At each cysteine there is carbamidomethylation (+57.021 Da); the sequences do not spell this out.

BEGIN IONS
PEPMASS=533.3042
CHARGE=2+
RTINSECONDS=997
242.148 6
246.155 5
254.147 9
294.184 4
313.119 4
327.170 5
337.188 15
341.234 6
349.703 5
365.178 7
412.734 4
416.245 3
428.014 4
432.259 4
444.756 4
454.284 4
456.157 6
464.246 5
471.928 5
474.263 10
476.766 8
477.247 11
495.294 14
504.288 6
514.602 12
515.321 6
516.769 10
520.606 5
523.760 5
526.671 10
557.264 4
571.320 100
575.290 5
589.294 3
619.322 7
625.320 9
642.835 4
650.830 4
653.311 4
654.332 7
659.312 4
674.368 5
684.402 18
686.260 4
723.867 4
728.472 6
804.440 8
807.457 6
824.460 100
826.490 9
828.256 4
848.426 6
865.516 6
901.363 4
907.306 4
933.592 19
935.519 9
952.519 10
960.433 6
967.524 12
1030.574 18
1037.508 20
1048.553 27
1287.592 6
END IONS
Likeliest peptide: LQGT[Dehydrated]LPVEAR (confidence 85%)
Modified residues: dehydration on T4
Molecular formula: C47H80N14O14
Intensity explained: 44%
Bonds covered: 6 of 9
Protein: Complement C5 (C5, P01031)
Species: Homo sapiens
Neutral mass: 1064.594 Da
Order not shown by the fragments: G3-T4, V7-E8, A9-R10
Ion assignments: 242.148 [b2]; 246.155 [y2]; 254.147 [int. GT[Dehydrated]L]; 365.178 [b4-NH3]; 412.734 [y8++]; 474.263 [y4]; 476.766 [y9++]; 495.294 [b5]; 571.320 [y5]; 684.402 [y6]; 824.460 [y8]; 952.519 [y9]

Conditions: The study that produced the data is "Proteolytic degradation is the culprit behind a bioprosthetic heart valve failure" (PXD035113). The sample was taken from Homo sapiens. Protease used: trypsin. The mass spectrometer used for acquisition was maXis.